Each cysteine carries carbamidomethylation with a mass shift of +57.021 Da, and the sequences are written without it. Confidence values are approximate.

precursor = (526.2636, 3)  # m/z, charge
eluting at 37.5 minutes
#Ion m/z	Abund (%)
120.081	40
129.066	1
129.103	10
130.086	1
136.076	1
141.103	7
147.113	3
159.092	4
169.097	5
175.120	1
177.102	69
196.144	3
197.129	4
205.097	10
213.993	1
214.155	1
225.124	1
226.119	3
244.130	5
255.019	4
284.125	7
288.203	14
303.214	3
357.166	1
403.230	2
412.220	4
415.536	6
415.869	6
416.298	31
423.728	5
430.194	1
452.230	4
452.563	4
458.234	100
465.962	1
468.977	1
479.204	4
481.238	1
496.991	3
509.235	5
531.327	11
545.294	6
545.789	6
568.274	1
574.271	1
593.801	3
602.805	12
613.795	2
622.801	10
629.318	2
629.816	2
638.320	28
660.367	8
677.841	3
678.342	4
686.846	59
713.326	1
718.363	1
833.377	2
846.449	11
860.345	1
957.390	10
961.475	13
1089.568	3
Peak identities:
  120.08 immonium F
  129.10 y1-H2O
  130.09 y1-NH3
  141.10 int PA-CO
  147.11 y1
  159.09 immonium W
  169.10 int PA
  177.10 a2
  205.10 b2
  244.13 int DK
  284.13 int PAD
  303.21 y2
  357.17 b7-H2O^2
  412.22 int PADK
  416.30 y3
  423.73 y6^2
  430.19 int ADKD
  458.23 y11^3
  481.24 y7^2
  531.33 y4
  545.29 y8^2
  593.80 y9-H2O^2
  602.81 y9^2
  629.32 y10-H2O^2
  629.82 y10-H2O^2 M+1
  638.32 y10^2
  660.37 y5
  677.84 y11-H2O^2
  678.34 y11-H2O^2 M+1
  686.85 y11^2
  713.33 b7-H2O
  846.45 y6
  961.48 y7
  1089.57 y8
Best hit: GFPADKDWEDIRK (very strong, 99%)
PTMs: none
Theoretical neutral mass: 1575.7682 Da
Intensity explained: 82%
Bond coverage: 11 of 12
Protein match: Cyclin-dependent kinase 19 (CDK19, Q9BWU1)
Order taken from the database: G1-F2

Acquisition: The origin of the sample is Homo sapiens. Ion dissociation was performed by HCD.